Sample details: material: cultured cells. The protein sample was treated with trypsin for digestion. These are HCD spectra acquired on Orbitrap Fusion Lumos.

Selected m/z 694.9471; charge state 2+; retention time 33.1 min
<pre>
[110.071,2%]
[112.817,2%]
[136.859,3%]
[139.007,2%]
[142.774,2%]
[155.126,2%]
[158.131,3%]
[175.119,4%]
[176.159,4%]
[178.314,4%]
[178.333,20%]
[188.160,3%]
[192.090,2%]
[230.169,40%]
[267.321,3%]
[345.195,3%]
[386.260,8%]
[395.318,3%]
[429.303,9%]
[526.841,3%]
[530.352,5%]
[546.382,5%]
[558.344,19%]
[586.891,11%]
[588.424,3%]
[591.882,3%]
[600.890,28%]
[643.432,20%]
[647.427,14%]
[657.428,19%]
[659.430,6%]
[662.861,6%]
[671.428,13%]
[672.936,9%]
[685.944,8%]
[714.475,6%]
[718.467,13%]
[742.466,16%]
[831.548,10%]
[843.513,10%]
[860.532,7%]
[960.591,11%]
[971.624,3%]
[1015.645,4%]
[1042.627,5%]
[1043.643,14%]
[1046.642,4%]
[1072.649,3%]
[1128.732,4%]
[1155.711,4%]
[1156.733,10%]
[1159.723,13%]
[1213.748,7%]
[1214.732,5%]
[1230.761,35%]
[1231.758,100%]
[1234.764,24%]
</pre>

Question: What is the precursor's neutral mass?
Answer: Neutral mass = 2 × (m/z − 1.00728) = 1387.880 Da.

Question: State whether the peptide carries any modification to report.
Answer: Yes. Modification entry: a TMT 6/10/11-plex tag on K2 and a TMT 6/10/11-plex tag on K7.

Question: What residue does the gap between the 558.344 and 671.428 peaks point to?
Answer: Between the peaks lies a gap of 113.084, matching leucine or isoleucine (L/I), for which the residue mass is 113.084.

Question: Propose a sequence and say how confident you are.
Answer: AK(+229.16)ELATK(+229.16)LG
Est. probability: 0.99

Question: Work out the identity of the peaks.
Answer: 230.169 = cleaved tag; 600.890 = b7++; 643.432 = a4; 657.428 = b8++; 558.344 = b3; 742.466 = b5; 647.427 = y4; 718.467 = y5; 671.428 = b4; 960.591 = y7; 843.513 = b6; 831.548 = y6; 429.303 = b2; 685.944 = p-H2O++; 659.430 = y8++; 714.475 = a5; 530.352 = a3; 546.382 = y3; 591.882 = b7-H2O++

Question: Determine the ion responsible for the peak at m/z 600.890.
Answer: m/z 600.890, ion b7++, the first 7 residues (AKELATK), charge 2+.

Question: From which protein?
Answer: Large ribosomal subunit protein eL8 (RPL7A, P62424), residues 258 to 266.